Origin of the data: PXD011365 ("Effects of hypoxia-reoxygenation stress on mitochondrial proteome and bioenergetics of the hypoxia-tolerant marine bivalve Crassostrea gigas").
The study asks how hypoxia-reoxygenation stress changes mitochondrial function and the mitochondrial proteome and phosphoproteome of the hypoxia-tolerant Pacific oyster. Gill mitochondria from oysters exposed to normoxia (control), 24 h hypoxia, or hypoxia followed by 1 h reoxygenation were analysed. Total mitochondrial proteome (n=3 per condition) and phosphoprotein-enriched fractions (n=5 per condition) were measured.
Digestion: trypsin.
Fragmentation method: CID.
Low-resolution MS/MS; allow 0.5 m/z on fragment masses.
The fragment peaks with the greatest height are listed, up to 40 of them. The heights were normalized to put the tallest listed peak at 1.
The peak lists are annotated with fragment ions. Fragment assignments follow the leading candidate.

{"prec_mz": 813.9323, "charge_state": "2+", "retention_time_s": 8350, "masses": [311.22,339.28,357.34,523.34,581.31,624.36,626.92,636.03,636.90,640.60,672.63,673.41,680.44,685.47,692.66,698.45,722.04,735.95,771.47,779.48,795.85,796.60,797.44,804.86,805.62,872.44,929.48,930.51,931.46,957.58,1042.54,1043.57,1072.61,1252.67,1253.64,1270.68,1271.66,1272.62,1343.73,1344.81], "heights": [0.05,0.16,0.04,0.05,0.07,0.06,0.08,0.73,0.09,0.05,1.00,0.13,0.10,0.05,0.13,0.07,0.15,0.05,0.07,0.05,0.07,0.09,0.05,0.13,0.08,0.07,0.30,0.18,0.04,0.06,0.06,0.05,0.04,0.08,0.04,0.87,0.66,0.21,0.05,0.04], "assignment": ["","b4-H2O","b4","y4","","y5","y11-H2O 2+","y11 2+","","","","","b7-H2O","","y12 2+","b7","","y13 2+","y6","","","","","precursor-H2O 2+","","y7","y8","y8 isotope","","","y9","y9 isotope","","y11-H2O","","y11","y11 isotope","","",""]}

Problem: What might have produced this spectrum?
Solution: GVSIPMLGTFTFTQK (very strong, 99%)

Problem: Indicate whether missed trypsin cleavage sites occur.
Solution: It has none.

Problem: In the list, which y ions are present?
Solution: y4, y5, y6, y7, y8, y9, y11, y12 and y13.

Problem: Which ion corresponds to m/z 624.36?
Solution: m/z 624.36 is identified as y5, representing the last 5 residues (TFTQK), charge 1+.